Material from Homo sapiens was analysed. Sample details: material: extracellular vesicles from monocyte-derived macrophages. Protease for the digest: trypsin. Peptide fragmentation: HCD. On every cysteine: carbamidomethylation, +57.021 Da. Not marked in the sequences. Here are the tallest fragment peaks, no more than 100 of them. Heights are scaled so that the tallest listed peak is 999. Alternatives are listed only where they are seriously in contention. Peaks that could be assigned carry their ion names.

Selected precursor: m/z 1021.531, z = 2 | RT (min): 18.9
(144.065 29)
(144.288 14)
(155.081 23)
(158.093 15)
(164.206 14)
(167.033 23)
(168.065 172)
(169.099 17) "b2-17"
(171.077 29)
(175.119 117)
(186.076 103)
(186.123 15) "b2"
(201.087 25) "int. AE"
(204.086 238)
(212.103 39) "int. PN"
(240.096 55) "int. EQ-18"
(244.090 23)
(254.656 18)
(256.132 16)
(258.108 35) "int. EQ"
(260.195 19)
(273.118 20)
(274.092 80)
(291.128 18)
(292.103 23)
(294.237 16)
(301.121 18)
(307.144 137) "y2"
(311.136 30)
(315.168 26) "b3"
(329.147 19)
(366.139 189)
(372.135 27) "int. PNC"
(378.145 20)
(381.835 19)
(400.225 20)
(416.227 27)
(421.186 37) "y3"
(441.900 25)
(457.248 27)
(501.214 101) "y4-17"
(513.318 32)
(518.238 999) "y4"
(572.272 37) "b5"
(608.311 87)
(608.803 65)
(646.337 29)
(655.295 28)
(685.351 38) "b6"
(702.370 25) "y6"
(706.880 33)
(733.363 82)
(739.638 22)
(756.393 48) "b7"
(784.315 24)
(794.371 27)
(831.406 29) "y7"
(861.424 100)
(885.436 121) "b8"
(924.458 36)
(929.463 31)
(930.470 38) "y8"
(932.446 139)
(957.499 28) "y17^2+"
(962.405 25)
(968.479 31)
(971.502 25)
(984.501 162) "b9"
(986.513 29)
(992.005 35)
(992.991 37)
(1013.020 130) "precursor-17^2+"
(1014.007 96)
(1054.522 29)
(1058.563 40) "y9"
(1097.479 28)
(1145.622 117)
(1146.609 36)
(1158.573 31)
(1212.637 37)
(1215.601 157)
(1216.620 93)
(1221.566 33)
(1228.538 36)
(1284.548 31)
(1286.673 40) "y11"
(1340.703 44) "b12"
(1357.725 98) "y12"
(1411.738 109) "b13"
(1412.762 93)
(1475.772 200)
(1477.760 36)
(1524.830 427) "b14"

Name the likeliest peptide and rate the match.
KGEQELAEVKVEAIPNCK
Match probability: 0.99

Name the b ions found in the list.
b2, b3, b5, b6, b7, b8, b9, b12, b13 and b14.

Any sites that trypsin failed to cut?
2 skipped, after K1 and K10.

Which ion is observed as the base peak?
m/z 518.238: y4, the last 4 residues (PNCK), charge 1+.